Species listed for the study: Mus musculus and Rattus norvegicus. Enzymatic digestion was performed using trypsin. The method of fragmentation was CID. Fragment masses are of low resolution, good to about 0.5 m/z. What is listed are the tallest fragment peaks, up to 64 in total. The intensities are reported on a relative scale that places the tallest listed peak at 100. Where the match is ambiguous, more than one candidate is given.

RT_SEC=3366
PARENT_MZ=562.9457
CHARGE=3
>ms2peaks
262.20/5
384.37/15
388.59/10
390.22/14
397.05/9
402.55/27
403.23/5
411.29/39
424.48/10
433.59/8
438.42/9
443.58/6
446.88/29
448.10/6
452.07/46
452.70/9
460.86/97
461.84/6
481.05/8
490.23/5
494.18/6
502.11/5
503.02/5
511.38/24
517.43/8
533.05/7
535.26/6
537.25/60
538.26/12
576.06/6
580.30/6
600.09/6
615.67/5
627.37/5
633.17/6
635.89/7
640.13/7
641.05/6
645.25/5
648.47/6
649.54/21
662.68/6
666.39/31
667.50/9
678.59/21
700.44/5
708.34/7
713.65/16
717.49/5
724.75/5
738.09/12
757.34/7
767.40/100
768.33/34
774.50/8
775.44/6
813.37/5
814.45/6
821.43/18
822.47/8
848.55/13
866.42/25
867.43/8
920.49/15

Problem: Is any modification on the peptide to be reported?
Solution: No.

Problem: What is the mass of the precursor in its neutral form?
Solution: That works out to 1685.815 Da: (m/z − 1.00728) × 3.

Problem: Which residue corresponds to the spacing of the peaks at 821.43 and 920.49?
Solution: A residue mass of 99.07, that of valine (V), matches the observed gap of 99.06.

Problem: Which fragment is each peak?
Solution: 262.20 is y2 +SR, 390.22 is y3 +Q, 537.25 is y4 +F, 666.39 is y5 +E, 767.40 is y6 +T, 384.37 is y6^2, 866.42 is y7 +V, 490.23 is y8^2 +L, 580.30 is b5, 708.34 is b6 +Q, 821.43 is b7 +L, 411.29 is b7^2, 920.49 is b8 +V, 460.86 is b8^2, 511.38 is b9^2 +T, 649.54 is b11^2 +EF, 713.65 is b12^2 +Q, 738.09 is y12-H2O^2, 452.07 is b4 or b8-H2O^2, 538.26 is y4 M+1, 667.50 is y5 M+1, 768.33 is y6 M+1, 822.47 is b7 M+1, 867.43 is y7 M+1

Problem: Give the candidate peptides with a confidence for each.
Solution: GHWAQQLVTEFQSR [99%]

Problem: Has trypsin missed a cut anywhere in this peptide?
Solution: None.

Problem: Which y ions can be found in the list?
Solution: y2, y3, y4, y5, y6, y7 and y8.